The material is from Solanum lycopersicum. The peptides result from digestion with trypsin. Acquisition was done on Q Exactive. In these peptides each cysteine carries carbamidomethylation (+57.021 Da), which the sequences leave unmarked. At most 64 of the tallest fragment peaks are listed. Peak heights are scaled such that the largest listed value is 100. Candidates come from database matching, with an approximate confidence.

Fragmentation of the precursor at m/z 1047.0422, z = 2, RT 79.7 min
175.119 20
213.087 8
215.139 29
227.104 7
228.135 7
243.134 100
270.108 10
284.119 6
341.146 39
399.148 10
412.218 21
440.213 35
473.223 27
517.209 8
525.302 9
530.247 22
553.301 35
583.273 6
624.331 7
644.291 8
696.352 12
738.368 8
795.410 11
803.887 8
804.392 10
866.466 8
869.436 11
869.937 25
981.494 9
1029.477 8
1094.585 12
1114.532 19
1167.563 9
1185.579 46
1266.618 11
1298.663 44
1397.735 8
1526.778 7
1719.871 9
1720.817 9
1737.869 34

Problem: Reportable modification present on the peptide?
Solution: No, nothing to report.

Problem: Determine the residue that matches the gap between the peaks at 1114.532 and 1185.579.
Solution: The match is alanine (A): gap 71.047, residue mass 71.037.

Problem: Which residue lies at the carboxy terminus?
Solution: L/I = leucine or isoleucine.

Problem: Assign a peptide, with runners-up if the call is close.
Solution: LEIPDGAVIANKDINGPEDI
Confidence: very high, 99%
Alternative assignments: -

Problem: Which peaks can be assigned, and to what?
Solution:
473.223 → y4
530.247 → y5
644.291 → y6
1114.532 → y10
1185.579 → y11
1298.663 → y12
1397.735 → y13
1737.869 → y17
869.436 → y17 2+
243.134 → b2
696.352 → b7
795.410 → b8
981.494 → b19 2+
1167.563 → y11-H2O
1719.871 → y17-H2O
1720.817 → y17-NH3
215.139 → a2
213.087 → int(PD)
227.104 → int(PE)
228.135 → int(IN)
270.108 → int(PDG)
341.146 → int(PDGA)
399.148 → int(GPED)
440.213 → int(PDGAV)
553.301 → int(PDGAVI)

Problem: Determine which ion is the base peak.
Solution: The ion at m/z 243.134 is b2, corresponding to the first 2 residues (LE), charge 1+.

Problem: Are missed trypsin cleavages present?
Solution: The number of missed sites is 1: after K12.

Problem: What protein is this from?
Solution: UTP--glucose-1-phosphate uridylyltransferase (LOC101248935, A0A3Q7IRS4), residues 458 to 477.